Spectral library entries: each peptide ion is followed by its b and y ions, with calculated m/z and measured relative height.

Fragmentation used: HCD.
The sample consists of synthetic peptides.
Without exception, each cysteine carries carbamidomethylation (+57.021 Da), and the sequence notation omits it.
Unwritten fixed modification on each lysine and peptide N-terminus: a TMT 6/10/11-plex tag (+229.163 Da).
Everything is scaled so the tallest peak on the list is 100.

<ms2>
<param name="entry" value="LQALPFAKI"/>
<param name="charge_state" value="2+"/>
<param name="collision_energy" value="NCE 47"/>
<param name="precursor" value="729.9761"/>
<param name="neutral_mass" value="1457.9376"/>
<mz_array>343.254 471.313 489.360 542.350 560.397 655.434 707.465 804.518 899.555 917.602</mz_array>
<intensity_array>68 100 13 57 11 16 4 17 1 1</intensity_array>
<label>"b1" "b2" "y2" "b3" "y3" "b4" "y4" "y5" "b6" "y6"</label>
</ms2>

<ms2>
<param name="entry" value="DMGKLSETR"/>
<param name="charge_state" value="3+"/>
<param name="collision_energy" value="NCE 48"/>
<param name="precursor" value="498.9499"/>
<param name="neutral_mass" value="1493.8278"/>
<mz_array>175.119 276.167 345.197 405.209 445.762 476.238 492.241 502.304 510.306 533.259 545.820 575.826 605.325 610.341</mz_array>
<intensity_array>72 100 46 3 41 13 9 12 2 13 9 9 7 4</intensity_array>
<label>"y1" "y2" "b1" "y3" "b4 2+" "b2" "y4" "b5 2+" "y7 2+" "b3" "b6 2+" "y8 2+" "y5" "b7 2+"</label>
</ms2>

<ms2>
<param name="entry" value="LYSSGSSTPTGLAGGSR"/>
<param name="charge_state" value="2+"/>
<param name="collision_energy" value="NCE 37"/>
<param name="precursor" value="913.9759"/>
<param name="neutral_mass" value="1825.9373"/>
<mz_array>175.119 262.151 319.172 343.254 376.194 447.231 506.318 560.315 593.350 617.337 680.382 718.384 737.403 815.437 824.435 911.467 916.485 1003.517 1012.515 1090.549 1147.570 1210.615 1234.602 1267.637 1321.634 1380.721 1451.758 1484.698 1652.833</mz_array>
<intensity_array>37 4 4 100 10 16 46 5 24 11 15 4 16 43 18 20 12 10 42 9 21 5 25 10 43 7 4 58 8</intensity_array>
<label>"y1" "y2" "y3" "b1" "y4" "y5" "b2" "y6" "b3" "y7" "b4" "y8" "b5" "y9" "b6" "b7" "y10" "y11" "b8" "y12" "y13" "b10" "y14" "b11" "y15" "b12" "b13" "y16" "b16"</label>
</ms2>

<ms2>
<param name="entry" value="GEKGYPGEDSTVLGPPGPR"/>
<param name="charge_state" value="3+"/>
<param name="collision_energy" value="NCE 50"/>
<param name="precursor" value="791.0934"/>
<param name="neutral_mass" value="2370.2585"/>
<mz_array>165.100 175.119 272.172 287.192 329.193 387.250 415.760 416.234 426.246 497.292 523.299 545.818 548.293 574.329 580.320 638.851 693.404 696.364 739.880 773.492 792.473 830.514 893.520 980.552 993.577 1095.579 1281.643 1378.696 1391.721</mz_array>
<intensity_array>5 67 44 72 21 26 54 100 60 89 77 5 4 23 91 28 56 89 19 23 33 35 16 68 30 18 9 16 4</intensity_array>
<label>"y3 2+" "y1" "y2" "b1" "y3" "b3 2+" "b4 2+" "b2" "y4" "b5 2+" "y5" "b6 2+" "y11 2+" "b7 2+" "y6" "b8 2+" "y7" "b9 2+" "b10 2+" "b3" "y8" "b4" "y9" "y10" "b5" "y11" "y13" "y14" "b9"</label>
</ms2>